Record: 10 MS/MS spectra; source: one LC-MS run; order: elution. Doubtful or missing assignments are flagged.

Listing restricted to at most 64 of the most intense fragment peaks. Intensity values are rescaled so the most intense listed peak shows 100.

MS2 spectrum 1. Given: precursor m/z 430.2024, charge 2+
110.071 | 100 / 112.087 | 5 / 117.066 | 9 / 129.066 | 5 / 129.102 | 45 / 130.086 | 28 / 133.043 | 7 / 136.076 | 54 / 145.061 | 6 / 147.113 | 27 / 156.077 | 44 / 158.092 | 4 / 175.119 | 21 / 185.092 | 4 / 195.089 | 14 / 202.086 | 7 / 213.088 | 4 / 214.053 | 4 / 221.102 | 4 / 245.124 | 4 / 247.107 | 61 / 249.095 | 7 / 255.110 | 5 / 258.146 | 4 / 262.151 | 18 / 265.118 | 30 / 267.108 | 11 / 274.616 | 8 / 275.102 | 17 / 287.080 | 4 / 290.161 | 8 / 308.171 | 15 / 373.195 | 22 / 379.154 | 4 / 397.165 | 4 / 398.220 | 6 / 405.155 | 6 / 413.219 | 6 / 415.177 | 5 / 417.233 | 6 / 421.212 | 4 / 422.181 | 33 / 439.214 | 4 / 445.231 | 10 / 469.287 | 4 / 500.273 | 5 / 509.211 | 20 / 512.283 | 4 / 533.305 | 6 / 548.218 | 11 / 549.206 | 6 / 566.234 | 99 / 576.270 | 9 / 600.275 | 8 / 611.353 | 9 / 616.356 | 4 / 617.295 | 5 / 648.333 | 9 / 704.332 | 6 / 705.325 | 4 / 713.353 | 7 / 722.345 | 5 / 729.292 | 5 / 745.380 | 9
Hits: {"HGIHMQH": "probable"}
Observed mass: 858.390 Da
Fragment assignments: 110.071 Imm-H, 156.077 y1, 195.089 b2, 267.108 y2-17, 290.161 b3-18, 308.171 b3, 397.165 y3-18, 415.177 y3, 439.214 internal-GIHM, 445.231 b4, 576.270 b5, 704.332 b6, 705.325 y6-17, 722.345 y6

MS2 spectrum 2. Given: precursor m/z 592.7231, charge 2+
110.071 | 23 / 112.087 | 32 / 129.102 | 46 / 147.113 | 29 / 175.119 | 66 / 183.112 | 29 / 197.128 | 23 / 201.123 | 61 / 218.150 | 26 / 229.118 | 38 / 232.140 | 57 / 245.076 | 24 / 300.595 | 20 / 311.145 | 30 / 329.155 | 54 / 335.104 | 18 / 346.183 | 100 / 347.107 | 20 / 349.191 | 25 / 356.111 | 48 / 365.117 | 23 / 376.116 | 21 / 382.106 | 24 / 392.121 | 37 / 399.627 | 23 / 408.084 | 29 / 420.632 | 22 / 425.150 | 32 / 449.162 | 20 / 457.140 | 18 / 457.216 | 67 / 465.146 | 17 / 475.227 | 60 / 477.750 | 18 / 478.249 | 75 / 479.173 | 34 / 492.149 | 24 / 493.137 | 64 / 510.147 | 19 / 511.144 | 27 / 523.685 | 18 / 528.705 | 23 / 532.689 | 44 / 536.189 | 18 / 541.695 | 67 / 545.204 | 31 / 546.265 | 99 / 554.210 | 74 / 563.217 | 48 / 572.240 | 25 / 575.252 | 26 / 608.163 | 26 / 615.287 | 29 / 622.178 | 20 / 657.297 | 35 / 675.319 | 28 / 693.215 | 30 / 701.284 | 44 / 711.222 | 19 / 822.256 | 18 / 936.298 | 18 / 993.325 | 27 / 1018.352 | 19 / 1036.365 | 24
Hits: {"EVVEEAENGR and an iron(III) ion in place of three protons (+52.911 Da), position not fixed by the fragments": "probable"}
Observed mass: 1183.432 Da
Fragment assignments: 112.087 Imm-R-17, 175.119 y1, 201.123 a2, 229.118 b2, 232.140 y2, 329.155 y3-17, 346.183 y3, 457.216 y4-18, 475.227 y4, 510.147 b4, 546.265 y5, 657.297 y6-18

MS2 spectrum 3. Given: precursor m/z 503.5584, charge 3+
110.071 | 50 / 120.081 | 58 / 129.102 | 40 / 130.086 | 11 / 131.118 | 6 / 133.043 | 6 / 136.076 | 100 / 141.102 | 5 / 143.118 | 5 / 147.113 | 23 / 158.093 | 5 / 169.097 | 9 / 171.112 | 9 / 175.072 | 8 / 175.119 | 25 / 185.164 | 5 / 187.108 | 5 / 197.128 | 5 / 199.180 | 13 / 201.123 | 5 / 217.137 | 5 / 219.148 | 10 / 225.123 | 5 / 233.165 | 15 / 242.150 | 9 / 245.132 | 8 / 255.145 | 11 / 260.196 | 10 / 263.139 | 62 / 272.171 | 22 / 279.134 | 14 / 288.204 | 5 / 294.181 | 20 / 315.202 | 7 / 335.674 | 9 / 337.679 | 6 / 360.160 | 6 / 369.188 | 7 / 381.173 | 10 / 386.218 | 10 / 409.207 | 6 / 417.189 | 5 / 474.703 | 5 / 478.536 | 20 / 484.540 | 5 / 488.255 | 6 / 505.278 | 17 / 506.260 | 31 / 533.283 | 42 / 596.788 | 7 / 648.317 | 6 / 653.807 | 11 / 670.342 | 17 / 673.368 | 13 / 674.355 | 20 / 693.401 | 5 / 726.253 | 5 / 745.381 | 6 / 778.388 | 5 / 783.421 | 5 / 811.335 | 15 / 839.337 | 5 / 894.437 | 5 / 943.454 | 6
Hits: unidentified
Observed mass: 1507.653 Da

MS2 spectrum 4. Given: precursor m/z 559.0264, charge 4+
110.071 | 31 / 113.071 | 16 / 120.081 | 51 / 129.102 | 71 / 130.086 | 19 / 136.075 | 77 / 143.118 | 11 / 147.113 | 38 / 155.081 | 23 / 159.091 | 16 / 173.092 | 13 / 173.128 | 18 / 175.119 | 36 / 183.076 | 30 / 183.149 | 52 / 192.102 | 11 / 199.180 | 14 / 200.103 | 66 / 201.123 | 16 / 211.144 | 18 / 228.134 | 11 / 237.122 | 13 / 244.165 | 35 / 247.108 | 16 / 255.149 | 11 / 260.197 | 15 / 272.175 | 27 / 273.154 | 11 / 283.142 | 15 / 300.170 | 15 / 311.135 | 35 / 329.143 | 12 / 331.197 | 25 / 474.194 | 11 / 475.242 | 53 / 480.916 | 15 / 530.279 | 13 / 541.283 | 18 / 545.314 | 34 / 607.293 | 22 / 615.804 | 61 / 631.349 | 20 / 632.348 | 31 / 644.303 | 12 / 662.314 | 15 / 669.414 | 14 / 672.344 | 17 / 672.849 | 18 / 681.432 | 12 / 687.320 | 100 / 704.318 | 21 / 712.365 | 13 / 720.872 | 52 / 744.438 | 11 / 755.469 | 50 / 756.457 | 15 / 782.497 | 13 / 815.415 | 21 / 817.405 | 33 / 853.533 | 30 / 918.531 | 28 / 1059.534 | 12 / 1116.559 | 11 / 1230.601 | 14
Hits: {"QAQ(deam)YLGMPINGPFKPDHYR": "favoured", "Q(deam)AQYLGMPINGPFKPDHYR": "outside chance"}
The site of the modification is ambiguous.
Observed mass: 2232.076 Da
Fragment assignments, taking the likeliest candidate: 110.071 Imm-H, 120.081 Imm-F, 136.075 Imm-Y, 155.081 internal-GP, 175.119 y1, 183.076 b2-17, 183.149 internal-PI-28, 200.103 b2, 211.144 internal-PI, 228.134 internal-IN, 311.135 b3-18, 329.143 b3, 474.194 b4-18, 475.242 y3, 480.916 y12^3, 607.293 y10-17^2, 615.804 y10^2, 644.303 b6-18, 662.314 b6, 672.344 y11^2, 672.849 y11^2 M+1, 687.320 y5, 712.365 y12-17^2, 720.872 y12^2, 815.415 y6, 1059.534 y8, 1116.559 y9, 1230.601 y10

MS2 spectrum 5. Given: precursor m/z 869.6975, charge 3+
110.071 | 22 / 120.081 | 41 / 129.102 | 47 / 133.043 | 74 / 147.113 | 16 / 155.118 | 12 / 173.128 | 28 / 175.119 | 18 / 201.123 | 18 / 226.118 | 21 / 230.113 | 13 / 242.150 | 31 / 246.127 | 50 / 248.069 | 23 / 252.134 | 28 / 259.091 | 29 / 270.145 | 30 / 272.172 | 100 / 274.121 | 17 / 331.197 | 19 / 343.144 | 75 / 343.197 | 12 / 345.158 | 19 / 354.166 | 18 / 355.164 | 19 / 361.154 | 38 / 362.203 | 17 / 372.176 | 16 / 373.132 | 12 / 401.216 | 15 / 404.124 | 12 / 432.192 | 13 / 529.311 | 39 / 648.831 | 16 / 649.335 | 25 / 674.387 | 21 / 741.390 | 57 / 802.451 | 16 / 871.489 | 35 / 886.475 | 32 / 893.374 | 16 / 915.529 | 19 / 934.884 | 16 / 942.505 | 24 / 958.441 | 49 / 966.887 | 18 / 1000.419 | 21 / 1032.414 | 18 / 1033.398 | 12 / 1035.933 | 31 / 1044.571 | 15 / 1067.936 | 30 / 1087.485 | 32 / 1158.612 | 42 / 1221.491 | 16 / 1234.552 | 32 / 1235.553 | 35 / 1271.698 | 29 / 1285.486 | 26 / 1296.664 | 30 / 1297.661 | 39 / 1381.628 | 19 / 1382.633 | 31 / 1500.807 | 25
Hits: {"LSC(cam)IAM(ox)MC(cam)NEFFEGC(cam)PDKEPR": "uncertain", "LSC(cam)IAMM(ox)C(cam)NEFFEGC(cam)PDKEPR": "uncertain"}
The site of the modification is ambiguous.
Observed mass: 2606.071 Da
Fragment assignments, taking the likeliest candidate: 120.081 Imm-F, 133.043 Imm-C(cam), 173.128 a2, 175.119 y1, 201.123 b2, 272.172 y2, 343.144 b3-18, 345.158 internal-C(cam)IA, 361.154 b3, 401.216 y3, 404.124 internal-C(cam)NE, 432.192 internal-SC(cam)IA, 529.311 y4, 741.390 y6, 958.441 y8, 1087.485 y9, 1234.552 y10, 1235.553 y10 M+1, 1381.628 y11, 1382.633 y11 M+1

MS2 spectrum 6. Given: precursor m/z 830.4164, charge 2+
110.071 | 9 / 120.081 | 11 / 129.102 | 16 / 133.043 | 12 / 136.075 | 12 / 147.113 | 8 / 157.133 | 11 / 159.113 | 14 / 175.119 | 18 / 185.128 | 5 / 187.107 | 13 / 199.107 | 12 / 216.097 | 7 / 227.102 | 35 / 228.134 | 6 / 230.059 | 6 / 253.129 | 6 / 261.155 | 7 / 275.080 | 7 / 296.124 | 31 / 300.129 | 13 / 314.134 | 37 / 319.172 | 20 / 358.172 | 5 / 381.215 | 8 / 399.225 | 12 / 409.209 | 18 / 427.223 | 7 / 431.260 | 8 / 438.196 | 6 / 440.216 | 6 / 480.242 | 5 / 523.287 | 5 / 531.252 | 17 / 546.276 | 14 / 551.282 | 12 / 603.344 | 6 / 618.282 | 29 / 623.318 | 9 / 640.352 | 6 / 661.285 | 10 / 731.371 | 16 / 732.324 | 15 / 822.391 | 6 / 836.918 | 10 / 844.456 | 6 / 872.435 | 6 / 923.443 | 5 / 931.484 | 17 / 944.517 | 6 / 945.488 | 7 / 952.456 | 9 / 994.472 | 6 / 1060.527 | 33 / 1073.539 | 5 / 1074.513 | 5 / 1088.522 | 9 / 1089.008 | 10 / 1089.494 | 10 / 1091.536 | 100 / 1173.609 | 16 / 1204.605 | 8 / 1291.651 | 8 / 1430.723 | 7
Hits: {"AAPESIPATFEDAVNK": "secure"}
Observed mass: 1658.818 Da
Fragment assignments: 120.081 Imm-F, 129.102 y1-18, 147.113 y1, 261.155 y2, 296.124 internal-PES-18, 314.134 internal-PES, 431.260 y4, 438.196 b5-18, 546.276 y10^2, 551.282 b6-18, 661.285 internal-PATFED, 822.391 y7, 923.443 y8, 994.472 y9, 1073.539 y10-18, 1074.513 y10-17, 1091.536 y10, 1204.605 y11, 1291.651 y12

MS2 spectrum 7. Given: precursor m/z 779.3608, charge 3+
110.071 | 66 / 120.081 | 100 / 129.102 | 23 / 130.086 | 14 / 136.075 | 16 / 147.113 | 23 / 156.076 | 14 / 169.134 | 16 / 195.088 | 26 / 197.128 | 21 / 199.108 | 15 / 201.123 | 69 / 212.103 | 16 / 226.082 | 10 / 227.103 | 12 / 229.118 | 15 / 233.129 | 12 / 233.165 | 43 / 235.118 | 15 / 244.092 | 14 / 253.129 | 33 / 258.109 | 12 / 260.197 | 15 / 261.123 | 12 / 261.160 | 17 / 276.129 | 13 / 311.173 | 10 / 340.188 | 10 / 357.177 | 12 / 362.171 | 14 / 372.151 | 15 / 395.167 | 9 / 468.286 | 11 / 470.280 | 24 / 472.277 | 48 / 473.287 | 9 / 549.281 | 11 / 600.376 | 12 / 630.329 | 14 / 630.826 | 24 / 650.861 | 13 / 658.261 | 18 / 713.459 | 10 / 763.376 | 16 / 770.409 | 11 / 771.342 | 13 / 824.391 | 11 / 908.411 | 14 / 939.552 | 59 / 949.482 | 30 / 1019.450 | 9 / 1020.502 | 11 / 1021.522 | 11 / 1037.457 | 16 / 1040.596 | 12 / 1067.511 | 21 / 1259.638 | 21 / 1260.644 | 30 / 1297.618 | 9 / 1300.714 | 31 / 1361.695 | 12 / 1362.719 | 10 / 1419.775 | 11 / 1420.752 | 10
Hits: {"DIQNTQC(cam)LLNVEHLSASC(cam)PH": "probable"}
Observed mass: 2335.061 Da
Fragment assignments: 110.071 Imm-H, 156.076 y1, 201.123 a2, 229.118 b2, 235.118 y2-18, 253.129 y2, 357.177 b3, 658.261 y6, 771.342 y7, 908.411 y8

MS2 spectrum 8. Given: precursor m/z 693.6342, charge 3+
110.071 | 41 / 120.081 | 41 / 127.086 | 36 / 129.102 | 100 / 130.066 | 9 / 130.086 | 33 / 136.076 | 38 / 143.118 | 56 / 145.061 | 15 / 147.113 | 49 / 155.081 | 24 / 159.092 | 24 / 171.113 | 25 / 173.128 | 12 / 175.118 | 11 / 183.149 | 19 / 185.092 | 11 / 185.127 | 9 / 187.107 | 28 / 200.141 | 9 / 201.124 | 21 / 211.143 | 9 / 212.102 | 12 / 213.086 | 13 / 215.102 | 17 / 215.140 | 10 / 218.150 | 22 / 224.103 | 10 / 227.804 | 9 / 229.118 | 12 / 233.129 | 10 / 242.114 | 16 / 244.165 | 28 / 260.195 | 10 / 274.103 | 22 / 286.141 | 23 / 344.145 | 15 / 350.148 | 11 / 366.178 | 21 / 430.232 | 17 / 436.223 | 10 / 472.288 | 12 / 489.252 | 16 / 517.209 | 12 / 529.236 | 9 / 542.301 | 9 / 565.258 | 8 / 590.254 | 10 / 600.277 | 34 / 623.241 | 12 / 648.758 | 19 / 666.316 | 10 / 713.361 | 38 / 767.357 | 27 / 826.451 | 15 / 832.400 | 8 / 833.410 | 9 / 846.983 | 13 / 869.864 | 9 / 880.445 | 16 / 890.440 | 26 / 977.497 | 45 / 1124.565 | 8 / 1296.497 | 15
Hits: {"GPSVDVEVPDVDLEC(cam)PDAK with a calcium ion in place of two protons (+37.947 Da); the site is not settled": "probable"}
Observed mass: 2077.881 Da
Fragment assignments: 127.086 a2, 129.102 y1-18, 130.086 y1-17, 147.113 y1, 155.081 b2, 200.141 y2-18, 201.124 y2-17, 218.150 y2, 224.103 b3-18, 242.114 b3, 344.145 internal-DVE, 430.232 y4, 590.254 y5, 648.758 y11^2, 666.316 b7-18, 832.400 y7, 869.864 y15^2, 880.445 b9, 1296.497 y11

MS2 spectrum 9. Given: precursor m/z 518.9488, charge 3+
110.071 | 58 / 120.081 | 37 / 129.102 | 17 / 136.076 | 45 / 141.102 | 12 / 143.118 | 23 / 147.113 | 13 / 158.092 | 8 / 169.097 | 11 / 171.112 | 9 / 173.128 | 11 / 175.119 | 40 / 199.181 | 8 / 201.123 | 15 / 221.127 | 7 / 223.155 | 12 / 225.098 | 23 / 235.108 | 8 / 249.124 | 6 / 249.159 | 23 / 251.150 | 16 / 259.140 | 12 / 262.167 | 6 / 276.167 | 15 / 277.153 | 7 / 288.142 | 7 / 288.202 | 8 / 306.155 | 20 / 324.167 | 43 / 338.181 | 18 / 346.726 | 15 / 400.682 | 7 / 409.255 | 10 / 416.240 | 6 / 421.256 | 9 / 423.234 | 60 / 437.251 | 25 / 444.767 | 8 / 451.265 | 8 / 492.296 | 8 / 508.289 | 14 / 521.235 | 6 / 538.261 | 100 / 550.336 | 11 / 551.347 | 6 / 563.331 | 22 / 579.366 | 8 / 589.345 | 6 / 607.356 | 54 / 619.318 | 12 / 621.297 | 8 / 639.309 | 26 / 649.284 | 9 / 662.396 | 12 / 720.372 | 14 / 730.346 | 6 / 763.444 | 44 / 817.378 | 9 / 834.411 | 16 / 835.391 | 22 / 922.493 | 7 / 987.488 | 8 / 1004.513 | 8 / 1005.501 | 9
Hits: {"VSHLLGIN(-nh3)VTDFTR": "favoured"}
Observed mass: 1553.825 Da
Fragment assignments: 110.071 Imm-H, 120.081 Imm-F, 143.118 internal-LG-28, 158.092 y1-17, 169.097 b2-18, 171.112 internal-LG, 173.128 internal-VT-28, 175.119 y1, 201.123 internal-VT, 221.127 internal-FT-28, 223.155 internal-HL-28, 225.098 internal-SH, 249.124 internal-FT, 251.150 internal-HL, 259.140 y2-17, 276.167 y2, 306.155 b3-18, 324.167 b3, 338.181 internal-SHL, 409.255 a4, 421.256 internal-HLLG, 423.234 y3, 437.251 b4, 451.265 internal-SHLL, 521.235 y4-17, 538.261 y4, 550.336 b5, 589.345 b6-18, 607.356 b6, 621.297 y5-18, 639.309 y5, 720.372 y6-18, 817.378 y7-18, 835.391 y7, 987.488 y9-18, 1005.501 y9

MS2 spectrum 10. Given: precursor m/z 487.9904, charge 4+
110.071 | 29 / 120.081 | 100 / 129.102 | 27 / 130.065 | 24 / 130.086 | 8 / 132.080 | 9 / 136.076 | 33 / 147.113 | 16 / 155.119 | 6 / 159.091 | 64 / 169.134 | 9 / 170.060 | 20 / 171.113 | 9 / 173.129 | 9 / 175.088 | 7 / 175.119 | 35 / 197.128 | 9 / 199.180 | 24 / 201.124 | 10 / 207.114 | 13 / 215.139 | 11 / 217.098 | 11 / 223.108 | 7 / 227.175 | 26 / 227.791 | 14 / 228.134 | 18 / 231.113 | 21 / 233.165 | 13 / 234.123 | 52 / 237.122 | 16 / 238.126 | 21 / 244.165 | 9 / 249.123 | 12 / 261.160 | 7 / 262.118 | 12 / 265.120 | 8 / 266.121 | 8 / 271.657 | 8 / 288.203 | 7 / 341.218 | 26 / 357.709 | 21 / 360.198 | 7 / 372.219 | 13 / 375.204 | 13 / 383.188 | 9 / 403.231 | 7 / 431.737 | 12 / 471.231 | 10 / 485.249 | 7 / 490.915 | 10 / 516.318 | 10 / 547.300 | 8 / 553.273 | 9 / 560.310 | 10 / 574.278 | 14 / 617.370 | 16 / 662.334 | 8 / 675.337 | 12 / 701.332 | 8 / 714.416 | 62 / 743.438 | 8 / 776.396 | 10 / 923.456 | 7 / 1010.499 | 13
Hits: {"KDENSINGMPNMTVELR picked at isotope +1": "uncertain", "KDENSIN(deam)GMPNMTVELR": "outside chance"}
Deamidation and a 13C precursor both add about 1 Da.
Observed mass: 1947.932 Da (M+1 peak)
Fragment assignments, taking the likeliest candidate: 175.119 y1, 288.203 y2, 516.318 y4, 574.278 y10^2, 617.370 y5

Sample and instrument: Organism of origin: Mus musculus. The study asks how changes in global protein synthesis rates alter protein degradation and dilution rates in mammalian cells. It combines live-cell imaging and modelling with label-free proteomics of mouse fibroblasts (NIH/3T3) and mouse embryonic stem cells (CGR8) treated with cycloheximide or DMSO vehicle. FASP digestion (TCEP reduction, iodoacetamide alkylation, trypsin/LysC), C18 StageTip desalting; nanoLC on 50 cm C18 column, 150 min gradient, Orbitrap Exploris 480, data-dependent HCD acquisition, label-free quantification. Protease used: trypsin. Acquisition: HCD on Orbitrap Exploris 480.